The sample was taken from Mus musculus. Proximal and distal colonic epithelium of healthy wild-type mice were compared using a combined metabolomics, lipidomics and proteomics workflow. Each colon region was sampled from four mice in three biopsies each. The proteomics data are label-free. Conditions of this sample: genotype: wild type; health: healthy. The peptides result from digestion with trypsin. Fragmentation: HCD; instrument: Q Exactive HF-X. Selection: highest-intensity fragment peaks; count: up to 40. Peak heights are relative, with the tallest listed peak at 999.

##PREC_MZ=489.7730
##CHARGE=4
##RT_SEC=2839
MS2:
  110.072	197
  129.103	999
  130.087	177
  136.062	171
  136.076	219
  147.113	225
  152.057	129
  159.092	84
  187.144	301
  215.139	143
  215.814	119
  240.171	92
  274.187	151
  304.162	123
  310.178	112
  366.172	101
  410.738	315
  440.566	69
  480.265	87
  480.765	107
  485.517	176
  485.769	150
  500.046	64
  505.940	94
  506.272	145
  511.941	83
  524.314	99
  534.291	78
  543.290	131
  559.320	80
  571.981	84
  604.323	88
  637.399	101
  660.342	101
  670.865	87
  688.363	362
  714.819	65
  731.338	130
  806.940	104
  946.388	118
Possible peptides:
  KNTSSNRPLSPHLTIYK: 0.99
Chemical formula: C86H142N26O26 | Theoretical neutral mass: 1955.0589 Da | Intensity explained: 50% | From protein: Succinate dehydrogenase cytochrome b560 subunit, mitochondrial (Sdhc, Q9CZB0) | Residues: 44-60 | Neutral mass: 1955.063 Da | Residues the ladder does not order: K1-N2, S4-S10, P11-H12
Labelled peaks: 129.10 -> y1-H2O, 147.11 -> y1, 136.08 -> imm. Y, 110.07 -> imm. H, 130.09 -> y1-NH3, 485.52 -> precursor-NH3++++, 485.77 -> precursor-NH3++++ M+1, 543.29 -> b10++, 310.18 -> y2, 806.94 -> y14++, 660.34 -> b12++, 637.40 -> y5, 524.31 -> y4, 571.98 -> y15+++, 511.94 -> b14+++, 534.29 -> b10-H2O++, 440.57 -> b12+++